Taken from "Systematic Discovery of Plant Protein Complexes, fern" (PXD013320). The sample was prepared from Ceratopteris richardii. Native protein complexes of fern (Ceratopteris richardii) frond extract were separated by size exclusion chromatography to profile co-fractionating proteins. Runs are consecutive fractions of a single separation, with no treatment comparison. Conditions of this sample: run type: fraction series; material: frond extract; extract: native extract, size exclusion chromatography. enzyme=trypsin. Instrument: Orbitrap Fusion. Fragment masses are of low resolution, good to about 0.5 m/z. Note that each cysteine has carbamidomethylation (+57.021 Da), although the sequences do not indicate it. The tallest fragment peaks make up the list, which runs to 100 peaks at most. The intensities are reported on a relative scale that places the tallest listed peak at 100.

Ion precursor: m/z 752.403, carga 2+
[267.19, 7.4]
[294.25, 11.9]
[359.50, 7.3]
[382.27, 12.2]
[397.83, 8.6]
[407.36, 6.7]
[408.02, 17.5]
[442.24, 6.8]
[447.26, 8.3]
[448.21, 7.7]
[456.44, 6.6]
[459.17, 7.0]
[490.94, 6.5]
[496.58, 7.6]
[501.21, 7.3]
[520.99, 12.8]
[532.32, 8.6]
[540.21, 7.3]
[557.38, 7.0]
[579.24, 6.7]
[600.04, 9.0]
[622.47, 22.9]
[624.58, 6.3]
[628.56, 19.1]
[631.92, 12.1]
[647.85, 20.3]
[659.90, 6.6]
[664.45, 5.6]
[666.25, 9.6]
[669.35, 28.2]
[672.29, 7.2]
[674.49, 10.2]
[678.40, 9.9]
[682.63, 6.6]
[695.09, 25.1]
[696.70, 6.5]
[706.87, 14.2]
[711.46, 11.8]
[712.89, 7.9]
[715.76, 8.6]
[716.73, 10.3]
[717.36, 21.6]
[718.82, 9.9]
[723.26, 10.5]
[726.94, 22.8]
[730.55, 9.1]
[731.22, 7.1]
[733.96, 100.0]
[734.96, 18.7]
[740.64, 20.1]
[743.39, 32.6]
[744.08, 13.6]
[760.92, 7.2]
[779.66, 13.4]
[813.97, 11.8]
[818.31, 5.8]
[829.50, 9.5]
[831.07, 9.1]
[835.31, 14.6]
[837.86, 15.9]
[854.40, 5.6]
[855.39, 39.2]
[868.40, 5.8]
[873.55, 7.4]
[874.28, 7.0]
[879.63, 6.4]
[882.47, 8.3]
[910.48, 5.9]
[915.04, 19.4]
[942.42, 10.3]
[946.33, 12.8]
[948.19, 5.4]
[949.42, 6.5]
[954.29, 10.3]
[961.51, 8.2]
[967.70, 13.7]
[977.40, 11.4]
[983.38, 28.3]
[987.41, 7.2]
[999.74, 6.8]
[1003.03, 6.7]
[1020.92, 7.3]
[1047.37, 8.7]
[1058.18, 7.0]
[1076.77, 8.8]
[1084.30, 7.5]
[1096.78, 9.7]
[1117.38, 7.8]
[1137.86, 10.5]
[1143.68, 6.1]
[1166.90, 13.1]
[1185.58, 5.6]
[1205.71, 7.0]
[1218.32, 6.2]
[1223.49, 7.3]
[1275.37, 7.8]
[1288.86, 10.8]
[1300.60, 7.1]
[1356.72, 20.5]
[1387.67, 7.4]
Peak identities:
669.35	y6
855.39	y8
983.38	y9
408.02	b3
835.31	b7
1117.38	b10
818.31	b7-NH3
743.39	parent-H2O²⁺
Potential peptides:
#1 YMLIQGEPGQVIR	90%
Calculated monoisotopic mass: 1502.7915 Da | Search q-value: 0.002 | Residues the ladder does not order: Y1-L3, G6-E7, P8-Q10, V11-R13